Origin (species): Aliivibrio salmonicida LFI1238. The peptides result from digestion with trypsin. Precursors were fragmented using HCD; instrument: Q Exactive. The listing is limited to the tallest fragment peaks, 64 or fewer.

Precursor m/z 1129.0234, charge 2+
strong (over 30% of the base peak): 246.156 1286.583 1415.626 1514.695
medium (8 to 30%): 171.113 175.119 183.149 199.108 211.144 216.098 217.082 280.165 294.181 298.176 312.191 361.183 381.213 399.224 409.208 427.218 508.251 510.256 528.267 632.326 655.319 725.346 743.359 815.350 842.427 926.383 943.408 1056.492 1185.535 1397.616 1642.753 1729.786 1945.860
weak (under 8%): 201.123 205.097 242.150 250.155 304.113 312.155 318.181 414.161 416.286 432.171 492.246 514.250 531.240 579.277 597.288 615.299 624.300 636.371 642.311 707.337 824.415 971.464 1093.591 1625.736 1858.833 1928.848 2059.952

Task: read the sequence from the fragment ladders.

Taking the precursor at m/z 1129.0234 with its charge of 2+, we get a neutral mass of 2256.032 Da.

The y ions, taken from the C-terminus, build up from water plus a proton (19.018):
y1 175.119: +156.101 = R
y2 246.156: +71.037 = A
y3 361.183: +115.027 = D
y4 508.251: +147.068 = F
y5 655.319: +147.068 = F
y6 815.350: +160.031 = C(+57.02)
y7 943.408: +128.058 = Q
y8 1056.492: +113.084 = L/I
y9 1185.535: +129.043 = E
y10 1286.583: +101.048 = T
y11 1415.626: +129.043 = E
y12 1514.695: +99.069 = V
y13 1642.753: +128.058 = Q
y14 1729.786: +87.033 = S
y15 1858.833: +129.047 = E
y16 1945.860: +87.027 = S
Taking the last y ion from MH+ leaves 311.18 = an open gap

With a proton (1.007) as the starting point, the b ladder from the N-terminus reads:
b2 199.108: +198.101 = tentatively P + T, order unknown
b3 312.191: +113.083 = L/I
b4 399.224: +87.033 = S
b5 528.267: +129.043 = E
b6 615.299: +87.032 = S
b7 743.359: +128.060 = Q
b8 842.427: +99.068 = V
b9 971.464: +129.037 = E

These steps get as far as [gap 198.101]LSESQVETELQC[+57.0215]FFDAR, leaving the gaps open. L is written for L/I.

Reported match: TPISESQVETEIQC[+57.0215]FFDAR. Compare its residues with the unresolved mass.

198.101: TP, 198.100 by calculation
Whole peptide: calculated 2256.037 Da, measured 2256.032.

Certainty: high
Assignments: 171.113 [a2]; 175.119 [y1]; 183.149 [internal-PI-CO]; 199.108 [b2]; 201.123 [internal-IS]; 211.144 [internal-PI]; 216.098 [internal-SQ]; 217.082 [internal-SE]; 242.150 [internal-IQ]; 246.156 [y2]; 280.165 [internal-PIS-H2O]; 294.181 [b3-H2O]; 298.176 [internal-PIS]; 304.113 [internal-SES]; 312.191 [b3]; 361.183 [y3]; 381.213 [b4-H2O]; 399.224 [b4]; 427.218 [internal-PISE]; 432.171 [internal-SESQ]; 508.251 [y4]; 510.256 [b5-H2O]; 514.250 [internal-PISES]; 528.267 [b5]; 597.288 [b6-H2O]; 615.299 [b6]; 642.311 [internal-PISESQ]; 655.319 [y5]; 725.346 [b7-H2O]; 743.359 [b7]; 815.350 [y6]; 824.415 [b8-H2O]; 842.427 [b8]; 926.383 [y7-NH3]; 943.408 [y7]; 971.464 [b9]; 1056.492 [y8]; 1185.535 [y9]; 1286.583 [y10]; 1397.616 [y11-H2O]; 1415.626 [y11]; 1514.695 [y12]; 1625.736 [y13-NH3]; 1642.753 [y13]; 1729.786 [y14]; 1858.833 [y15]; 1928.848 [y16-NH3]; 1945.860 [y16]
Probable second peptide in the scan: FGIASDALNFVFHGGSGSSEAEIQESIGYGVIK, 3+, precursor 1129.56. Ions: 205.097 [b2]; 318.181 [b3]; 416.286 [y4]; 636.371 [y6]; 1093.591 [y10]